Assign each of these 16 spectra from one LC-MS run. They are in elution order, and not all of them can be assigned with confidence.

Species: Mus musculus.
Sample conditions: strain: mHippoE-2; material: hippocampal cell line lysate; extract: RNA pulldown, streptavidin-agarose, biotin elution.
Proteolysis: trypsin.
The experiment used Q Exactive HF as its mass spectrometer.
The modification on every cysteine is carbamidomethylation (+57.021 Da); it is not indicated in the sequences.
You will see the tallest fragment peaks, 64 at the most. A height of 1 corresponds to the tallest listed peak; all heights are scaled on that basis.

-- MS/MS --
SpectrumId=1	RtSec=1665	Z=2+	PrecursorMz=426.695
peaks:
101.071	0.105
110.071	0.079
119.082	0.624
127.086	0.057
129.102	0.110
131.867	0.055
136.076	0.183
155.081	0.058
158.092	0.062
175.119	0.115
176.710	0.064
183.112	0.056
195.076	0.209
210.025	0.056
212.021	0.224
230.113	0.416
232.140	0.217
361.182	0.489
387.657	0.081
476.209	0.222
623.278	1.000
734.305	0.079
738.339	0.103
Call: TQFDEGR
Probability correct: 99%
Intensity explained: 58%
Bond coverage: 5 of 6
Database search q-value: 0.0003
Source protein: Liprin-beta-1 (Ppfibp1, Q8C8U0)
Order taken from the database: T1-Q2
Marked peaks: 623.278: y5; 361.182: y3; 230.113: b2; 476.209: y4; 232.140: y2; 175.119: y1; 101.071: immonium Q; 734.305: y6-NH3; 158.092: y1-NH3

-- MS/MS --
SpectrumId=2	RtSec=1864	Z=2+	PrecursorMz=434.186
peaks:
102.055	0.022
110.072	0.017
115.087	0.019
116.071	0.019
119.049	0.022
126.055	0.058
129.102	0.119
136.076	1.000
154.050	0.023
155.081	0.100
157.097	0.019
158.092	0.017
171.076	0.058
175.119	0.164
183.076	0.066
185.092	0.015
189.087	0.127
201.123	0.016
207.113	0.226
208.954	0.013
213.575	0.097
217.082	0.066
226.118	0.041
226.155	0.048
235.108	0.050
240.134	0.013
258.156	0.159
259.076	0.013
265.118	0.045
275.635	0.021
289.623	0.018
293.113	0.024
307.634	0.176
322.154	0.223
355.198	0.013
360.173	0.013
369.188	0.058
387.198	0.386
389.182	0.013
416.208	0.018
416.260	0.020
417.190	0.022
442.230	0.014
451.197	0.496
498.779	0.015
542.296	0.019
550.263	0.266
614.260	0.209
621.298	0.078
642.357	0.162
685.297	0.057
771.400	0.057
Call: (pyro)-QAAYEM(ox)R
Probability correct: 99%
Intensity explained: 76%
Bond coverage: 5 of 6
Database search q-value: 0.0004
Source protein: 5'-3' exoribonuclease 2 (Xrn2, Q9DBR1)
Order taken from the database: Q1-A2
Marked peaks: 136.076: immonium Y; 451.197: y3; 387.198: y3-CH4SO; 550.263: y4-CH4SO; 207.113: internal AY-CO; 322.154: y2; 614.260: y4; 307.634: y4++; 175.119: y1; 258.156: y2-CH4SO; 155.081: a2; 621.298: y5-CH4SO; 183.076: b2; 685.297: y5; 235.108: internal AY; 265.118: internal YE-CO; 226.118: a3; 293.113: internal YE; 102.055: immonium E; 275.635: y4-CH4SO++; 158.092: y1-NH3

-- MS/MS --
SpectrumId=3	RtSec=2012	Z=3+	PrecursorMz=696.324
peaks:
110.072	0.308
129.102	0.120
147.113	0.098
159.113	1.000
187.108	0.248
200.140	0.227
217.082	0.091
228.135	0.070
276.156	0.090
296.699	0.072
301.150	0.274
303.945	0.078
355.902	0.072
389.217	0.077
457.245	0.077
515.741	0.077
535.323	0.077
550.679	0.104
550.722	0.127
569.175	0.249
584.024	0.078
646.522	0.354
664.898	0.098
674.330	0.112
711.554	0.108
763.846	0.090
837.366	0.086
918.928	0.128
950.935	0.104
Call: SVNLM(ox)EQNSNNSAM(ox)PYKK
Probability correct: 90%
Intensity explained: 55%
Bond coverage: 6 of 17
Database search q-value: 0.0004
Source protein: Supervillin (Svil, Q8K4L3)
Order taken from the database: S1-V2, E6-M14, P15-K17
Marked peaks: 159.113: a2; 301.150: b3; 187.108: b2; 200.140: internal NL-CO; 918.928: y16-CH4SO++; 129.102: y1-H2O; 950.935: y16++; 147.113: y1; 763.846: y13++; 837.366: y14++; 389.217: internal PYK; 535.323: y4; 228.135: internal NL

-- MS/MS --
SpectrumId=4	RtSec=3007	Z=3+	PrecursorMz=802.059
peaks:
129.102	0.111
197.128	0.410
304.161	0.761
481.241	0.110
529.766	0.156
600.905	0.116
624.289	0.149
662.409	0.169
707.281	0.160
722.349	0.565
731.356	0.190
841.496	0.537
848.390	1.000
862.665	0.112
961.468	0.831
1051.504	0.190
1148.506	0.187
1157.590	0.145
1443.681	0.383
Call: ARYPSGSEIPVVEDEEKVDER
Probability correct: 90%
Intensity explained: 75%
Bond coverage: 6 of 20
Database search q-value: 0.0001
Order taken from the database: A1-E8, E13-D19, E20-R21
Marked peaks: 848.390: b8; 961.468: b9; 304.161: y2; 722.349: y12++; 197.128: internal PV; 1443.681: y12; 1148.506: y9; 529.766: b10++; 624.289: y10++; 1157.590: b11; 481.241: b9++

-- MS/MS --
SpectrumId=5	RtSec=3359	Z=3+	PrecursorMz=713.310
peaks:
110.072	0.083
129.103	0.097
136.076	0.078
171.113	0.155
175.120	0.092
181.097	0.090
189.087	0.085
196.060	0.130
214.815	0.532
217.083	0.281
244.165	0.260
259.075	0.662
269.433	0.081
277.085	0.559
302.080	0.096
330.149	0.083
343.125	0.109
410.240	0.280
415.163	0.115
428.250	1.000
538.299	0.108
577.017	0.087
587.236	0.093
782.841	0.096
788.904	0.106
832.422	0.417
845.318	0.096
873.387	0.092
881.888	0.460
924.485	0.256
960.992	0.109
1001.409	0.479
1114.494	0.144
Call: EM(ox)VPTFSSEIGVEEDHCR
Probability correct: 90%
Intensity explained: 37%
Bond coverage: 8 of 17
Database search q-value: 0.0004
Source protein: Kinesin-like protein KIF23 (Kif23, E9Q5G3)
Order taken from the database: E1-M2, P4-T5, F6-E9, G11-V12, D15-C17
Marked peaks: 259.075: b2-H2O; 277.085: b2; 1001.409: y8; 881.888: y15++; 1114.494: y9; 782.841: y13++; 845.318: y6; 587.236: y4; 175.120: y1; 110.072: immonium H

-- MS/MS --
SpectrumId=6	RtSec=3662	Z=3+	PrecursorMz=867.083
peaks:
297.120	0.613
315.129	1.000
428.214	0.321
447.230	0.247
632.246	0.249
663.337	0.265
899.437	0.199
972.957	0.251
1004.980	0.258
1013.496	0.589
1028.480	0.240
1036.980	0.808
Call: ENALVQM(ox)ADASQAQLAMNHLSGQR
Probability correct: 90%
Intensity explained: 95%
Bond coverage: 8 of 23
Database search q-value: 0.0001
Source protein: Polypyrimidine tract-binding protein 3 (Ptbp3, Q8BHD7)
Order taken from the database: E1-A3, A8-Q12, A13-L15, A16-L20, S21-R24
Marked peaks: 315.129: b3; 1036.980: y19++; 297.120: b3-H2O; 1013.496: y9; 428.214: b4; 663.337: y12++; 1004.980: y19-CH4SO++; 972.957: y18++; 447.230: y4; 1028.480: y19-NH3++; 899.437: y17++

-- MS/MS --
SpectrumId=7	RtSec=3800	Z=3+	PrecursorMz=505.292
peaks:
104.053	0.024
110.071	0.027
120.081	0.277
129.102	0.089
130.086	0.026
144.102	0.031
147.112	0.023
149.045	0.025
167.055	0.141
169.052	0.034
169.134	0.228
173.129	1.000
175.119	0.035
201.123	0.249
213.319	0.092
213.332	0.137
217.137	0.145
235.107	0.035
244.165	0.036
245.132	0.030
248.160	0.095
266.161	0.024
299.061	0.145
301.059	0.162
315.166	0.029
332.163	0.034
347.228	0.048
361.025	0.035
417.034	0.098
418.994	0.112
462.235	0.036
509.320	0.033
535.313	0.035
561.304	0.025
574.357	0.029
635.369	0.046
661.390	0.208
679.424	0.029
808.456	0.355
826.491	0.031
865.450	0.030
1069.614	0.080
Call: LMSLSGVFAVHKPK
Probability correct: 99%
Intensity explained: 22%
Bond coverage: 8 of 13
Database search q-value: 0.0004
Source protein: Pseudouridylate synthase TRUB1 (Trub1, Q8C0D0)
Order taken from the database: L1-M2, S5-V7, A9-V10, H11-K12
Marked peaks: 120.081: immonium F; 217.137: a2; 129.102: y1-H2O; 1069.614: y10; 635.369: y12++; 244.165: y2; 535.313: y10++; 332.163: b3; 509.320: y4; 826.491: y7; 245.132: b2; 679.424: y6; 110.071: immonium H; 130.086: y1-NH3; 104.053: immonium M; 147.112: y1

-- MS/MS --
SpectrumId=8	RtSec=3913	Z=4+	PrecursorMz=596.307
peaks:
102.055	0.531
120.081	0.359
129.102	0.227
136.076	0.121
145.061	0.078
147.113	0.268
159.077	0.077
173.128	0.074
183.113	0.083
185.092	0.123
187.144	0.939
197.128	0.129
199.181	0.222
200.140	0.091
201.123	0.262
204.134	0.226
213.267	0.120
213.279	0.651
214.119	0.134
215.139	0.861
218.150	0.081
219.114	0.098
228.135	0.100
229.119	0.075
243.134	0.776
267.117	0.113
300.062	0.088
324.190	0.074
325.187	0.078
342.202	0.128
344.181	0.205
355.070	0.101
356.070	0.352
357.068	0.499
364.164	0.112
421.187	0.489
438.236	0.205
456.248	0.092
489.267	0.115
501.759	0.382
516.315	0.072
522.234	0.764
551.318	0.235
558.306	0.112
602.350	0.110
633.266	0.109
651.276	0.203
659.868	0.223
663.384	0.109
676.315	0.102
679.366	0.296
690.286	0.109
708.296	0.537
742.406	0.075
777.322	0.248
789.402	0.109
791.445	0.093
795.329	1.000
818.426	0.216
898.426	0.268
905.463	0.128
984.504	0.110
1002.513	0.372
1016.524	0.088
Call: ELVNLINNHQVTVISGETGCGK
Probability correct: 99%
Intensity explained: 54%
Bond coverage: 11 of 21
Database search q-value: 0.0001
Source protein: ATP-dependent DNA/RNA helicase DHX36 (Dhx36, Q8VHK9)
Order taken from the database: E1-L2, L5-I14
Marked peaks: 795.329: y8; 215.139: a2; 243.134: b2; 522.234: y5; 708.296: y7; 102.055: a1; 421.187: y4; 679.366: b12-H2O++; 147.113: y1; 201.123: internal VT; 777.322: y8-H2O; 551.318: b5-H2O; 129.102: y1-H2O; 204.134: y2; 438.236: b4-H2O; 651.276: y6; 214.119: internal VN; 342.202: b3; 364.164: y3; 690.286: y7-H2O; 633.266: y6-H2O; 228.135: internal NL; 456.248: b4; 200.140: internal NL-CO; 183.113: internal VT-H2O; 145.061: internal SG; 159.077: internal TG; 173.128: internal VT-CO; 324.190: b3-H2O
Probable co-eluting peptide: TITLEVEPSDTIENVK, charge 3, m/z 596.65; its peaks: 489.267: y4; 602.350: y5; 818.426: y7; 905.463: y8; 1002.513: y9

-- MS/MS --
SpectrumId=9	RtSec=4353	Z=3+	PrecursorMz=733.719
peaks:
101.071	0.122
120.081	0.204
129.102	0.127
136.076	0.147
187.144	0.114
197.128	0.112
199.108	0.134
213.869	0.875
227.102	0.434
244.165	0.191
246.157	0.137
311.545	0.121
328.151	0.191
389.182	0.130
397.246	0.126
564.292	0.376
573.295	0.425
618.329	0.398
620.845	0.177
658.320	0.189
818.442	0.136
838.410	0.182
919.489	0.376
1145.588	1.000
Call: LTQSPMPTVVPETTVAMATPK
Probability correct: 90%
Intensity explained: 72%
Bond coverage: 6 of 20
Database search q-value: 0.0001
Source protein: tRNA-dihydrouridine(47) synthase [NAD(P)(+)]-like (Dus3l, Q91XI1)
Order taken from the database: L1-M6, P7-V10, P11-E12, T14-V15, A16-T19, P20-K21
Marked peaks: 1145.588: y11; 227.102: internal PE; 573.295: y11++; 618.329: y6; 919.489: y9; 564.292: y11-H2O++; 244.165: y2; 328.151: internal PET; 658.320: b6; 838.410: b8-H2O; 818.442: y8; 199.108: internal PT; 129.102: y1-H2O; 397.246: internal PTVV; 101.071: immonium Q; 187.144: a2; 197.128: b2-H2O

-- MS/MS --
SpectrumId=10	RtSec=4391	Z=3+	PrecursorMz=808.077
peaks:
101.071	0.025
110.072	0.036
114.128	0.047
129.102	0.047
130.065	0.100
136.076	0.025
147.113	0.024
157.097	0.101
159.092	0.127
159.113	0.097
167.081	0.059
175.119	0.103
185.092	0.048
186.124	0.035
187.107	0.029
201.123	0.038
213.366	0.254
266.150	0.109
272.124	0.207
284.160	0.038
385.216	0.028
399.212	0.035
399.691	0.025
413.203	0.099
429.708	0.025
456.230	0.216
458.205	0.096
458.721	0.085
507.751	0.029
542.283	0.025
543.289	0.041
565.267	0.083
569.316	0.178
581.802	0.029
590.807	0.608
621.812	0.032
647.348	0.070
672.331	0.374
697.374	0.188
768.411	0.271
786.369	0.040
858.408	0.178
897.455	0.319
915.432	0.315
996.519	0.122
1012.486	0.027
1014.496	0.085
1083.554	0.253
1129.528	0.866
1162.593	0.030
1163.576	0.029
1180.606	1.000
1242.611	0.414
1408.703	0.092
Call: RIDSAEWGVDLPSVEAQLGSHR
Probability correct: 99%
Intensity explained: 90%
Bond coverage: 17 of 21
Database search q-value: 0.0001
Source protein: Plectin (Plec, Q9QXS1)
Order taken from the database: R1-D3, S4-A5, S20-H21
Marked peaks: 1180.606: y11; 1129.528: b10; 590.807: y11++; 1242.611: b11; 672.331: b6; 897.455: y8; 915.432: b8; 768.411: y7; 1083.554: y10; 456.230: y4; 272.124: internal GVD; 697.374: y6; 569.316: y5; 858.408: b7; 159.092: immonium W; 996.519: y9; 266.150: internal PSV-H2O; 175.119: y1; 157.097: internal GV; 413.203: internal DLPS; 159.113: internal SV-CO; 458.205: internal WGVD; 1014.496: b9; 565.267: b10++; 647.348: y12++; 167.081: internal PS-H2O; 185.092: internal PS; 129.102: internal GV-CO; 543.289: b5; 284.160: internal PSV; 110.072: immonium H; 399.212: y3; 621.812: b11++; 1162.593: y11-H2O; 1163.576: y11-NH3; 187.107: internal SV; 507.751: b9++; 581.802: y11-H2O++; 385.216: b3; 429.708: b7++; 101.071: immonium Q; 542.283: y10++

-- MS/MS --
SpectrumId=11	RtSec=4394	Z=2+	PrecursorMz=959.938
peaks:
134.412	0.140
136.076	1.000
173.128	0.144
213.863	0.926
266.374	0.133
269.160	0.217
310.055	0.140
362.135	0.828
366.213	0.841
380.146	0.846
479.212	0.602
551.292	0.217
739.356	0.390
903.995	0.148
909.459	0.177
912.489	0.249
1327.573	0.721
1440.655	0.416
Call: DTYVIECEGIGMANPHL
Probability correct: 99%
Intensity explained: 77%
Bond coverage: 8 of 16
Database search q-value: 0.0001
Source protein: RNA 3'-terminal phosphate cyclase (RtcA, Q9D7H3)
Order taken from the database: D1-Y3, E6-E8, G9-I10, G11-M12, A13-N14, H16-L17
Marked peaks: 136.076: immonium Y; 380.146: b3; 366.213: y3; 362.135: b3-H2O; 1327.573: y12; 479.212: b4; 1440.655: y13; 739.356: y7; 269.160: y2; 551.292: y5; 909.459: y9

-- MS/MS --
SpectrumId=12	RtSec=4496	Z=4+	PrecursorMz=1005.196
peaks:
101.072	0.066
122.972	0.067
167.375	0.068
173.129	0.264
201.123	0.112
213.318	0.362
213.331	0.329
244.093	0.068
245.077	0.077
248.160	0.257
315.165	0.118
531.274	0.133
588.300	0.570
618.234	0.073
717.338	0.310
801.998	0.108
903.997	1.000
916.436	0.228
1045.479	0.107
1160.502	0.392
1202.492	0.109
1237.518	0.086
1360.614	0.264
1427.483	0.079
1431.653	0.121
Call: SLNFQEDDDTSRETFASDTNEALASLDEAQEGPGETK
Probability correct: 90%
Intensity explained: 59%
Bond coverage: 12 of 36
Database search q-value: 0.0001
Source protein: Phosphorylated adapter RNA export protein (Phax, Q9JJT9)
Order taken from the database: S1-L2, F4-A22, S25-L26, A29-Q30, P33-E35, T36-K37
Marked peaks: 588.300: y6; 1160.502: y11; 717.338: y7; 1360.614: y13; 173.129: a2; 248.160: y2; 916.436: y9; 531.274: y5; 1431.653: y14; 315.165: b3; 201.123: b2; 1045.479: y10; 1237.518: b22++; 245.077: internal ED; 244.093: internal NE; 101.072: immonium Q

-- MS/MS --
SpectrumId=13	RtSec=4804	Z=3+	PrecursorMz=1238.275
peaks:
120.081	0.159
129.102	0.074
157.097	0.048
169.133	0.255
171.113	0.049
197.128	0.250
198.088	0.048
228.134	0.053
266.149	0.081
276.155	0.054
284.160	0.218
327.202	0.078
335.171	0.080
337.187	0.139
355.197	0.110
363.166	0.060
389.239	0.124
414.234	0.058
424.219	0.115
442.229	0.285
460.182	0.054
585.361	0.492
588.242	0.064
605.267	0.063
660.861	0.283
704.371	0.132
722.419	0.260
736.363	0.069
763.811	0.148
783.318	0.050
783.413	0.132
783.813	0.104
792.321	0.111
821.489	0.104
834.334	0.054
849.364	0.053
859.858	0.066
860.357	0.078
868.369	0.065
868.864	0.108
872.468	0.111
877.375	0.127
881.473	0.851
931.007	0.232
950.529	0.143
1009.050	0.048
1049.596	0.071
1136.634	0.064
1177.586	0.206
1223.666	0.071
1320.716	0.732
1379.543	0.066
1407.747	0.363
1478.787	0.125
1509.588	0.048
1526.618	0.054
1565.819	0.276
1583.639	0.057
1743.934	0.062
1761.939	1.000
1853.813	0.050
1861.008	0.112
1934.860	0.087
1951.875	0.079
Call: unassigned

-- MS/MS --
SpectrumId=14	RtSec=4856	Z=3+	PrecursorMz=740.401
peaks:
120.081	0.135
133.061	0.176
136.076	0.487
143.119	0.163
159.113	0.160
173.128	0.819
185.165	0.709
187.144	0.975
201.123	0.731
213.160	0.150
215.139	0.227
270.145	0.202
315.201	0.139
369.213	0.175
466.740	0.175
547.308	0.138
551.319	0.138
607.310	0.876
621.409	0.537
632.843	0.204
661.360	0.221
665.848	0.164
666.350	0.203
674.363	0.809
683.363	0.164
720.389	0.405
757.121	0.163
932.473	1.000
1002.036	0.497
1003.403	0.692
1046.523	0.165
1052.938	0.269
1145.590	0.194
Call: SLSVLSSSTVIVNPDIPEAYK
Probability correct: 90%
Intensity explained: 56%
Bond coverage: 7 of 20
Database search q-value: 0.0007
Source protein: Replication protein A 70 kDa DNA-binding subunit (Rpa1, Q8VEE4)
Order taken from the database: S1-L2, S3-S7, S8-I11, P14-D15, P17-K21
Marked peaks: 932.473: y8; 607.310: y5; 173.128: a2; 674.363: b7; 201.123: b2; 185.165: internal VL-CO; 136.076: immonium Y; 720.389: y6; 270.145: b3-H2O; 1145.590: y10; 466.740: y8++; 369.213: b4-H2O; 1046.523: y9; 213.160: internal VL

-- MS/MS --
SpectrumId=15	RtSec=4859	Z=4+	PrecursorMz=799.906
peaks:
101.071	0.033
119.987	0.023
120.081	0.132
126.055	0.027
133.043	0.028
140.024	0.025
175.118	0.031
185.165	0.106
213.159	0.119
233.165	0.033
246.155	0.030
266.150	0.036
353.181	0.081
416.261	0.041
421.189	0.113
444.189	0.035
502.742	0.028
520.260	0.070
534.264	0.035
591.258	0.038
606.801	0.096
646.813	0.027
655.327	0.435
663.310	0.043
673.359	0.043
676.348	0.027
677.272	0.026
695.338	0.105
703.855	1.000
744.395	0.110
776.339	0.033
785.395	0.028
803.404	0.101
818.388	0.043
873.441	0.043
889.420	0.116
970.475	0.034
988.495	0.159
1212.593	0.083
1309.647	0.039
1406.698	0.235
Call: VLSGSSSEAAVPSVCFLVPPPNQEAQEAVAR
Probability correct: 90%
Intensity explained: 88%
Bond coverage: 13 of 30
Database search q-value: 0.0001
Source protein: Plectin (Plec, Q9QXS1)
Order taken from the database: V1-L2, S3-A9, P12-V18, P21-Q23, Q26-E27, A28-V29
Marked peaks: 703.855: y13++; 655.327: y12++; 1406.698: y13; 988.495: b11; 120.081: immonium F; 213.159: b2; 889.420: b10; 421.189: internal CFL; 744.395: y7; 185.165: a2; 695.338: y13-NH3++; 606.801: y11++; 1212.593: y11; 520.260: internal VCFL; 818.388: b9; 673.359: y6; 873.441: y8; 663.310: internal PPPNQE; 416.261: y4; 1309.647: y12; 591.258: internal PSVCF; 444.189: internal PSVC; 534.264: internal PPPNQ; 970.475: b11-H2O; 101.071: immonium Q; 175.118: y1; 246.155: y2; 133.043: immonium C(cam); 646.813: y12-NH3++

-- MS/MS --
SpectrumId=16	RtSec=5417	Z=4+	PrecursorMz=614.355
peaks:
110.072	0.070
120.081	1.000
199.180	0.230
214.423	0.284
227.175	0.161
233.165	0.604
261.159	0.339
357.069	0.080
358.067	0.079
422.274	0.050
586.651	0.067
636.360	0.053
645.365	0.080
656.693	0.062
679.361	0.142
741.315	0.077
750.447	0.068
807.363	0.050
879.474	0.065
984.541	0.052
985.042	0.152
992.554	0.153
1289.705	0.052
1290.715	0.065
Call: FLIIPLHSLMPTVNQTQVFKK
Probability correct: 90%
Intensity explained: 82%
Bond coverage: 7 of 20
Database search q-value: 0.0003
Source protein: ATP-dependent DNA/RNA helicase DHX36 (Dhx36, Q8VHK9)
Order taken from the database: F1-L2, P5-L6, H7-M10, P11-V13, N14-Q15, T16-V18, F19-K21
Marked peaks: 120.081: immonium F; 233.165: a2; 261.159: b2; 199.180: internal LI-CO; 227.175: internal LI; 992.554: y8; 679.361: internal PLHSLM; 645.365: y11++; 110.072: immonium H; 750.447: y6; 586.651: y15+++; 879.474: y15++; 1290.715: y11 iso1; 656.693: y17+++; 636.360: y11-H2O++; 984.541: y17++; 1289.705: y11; 422.274: y3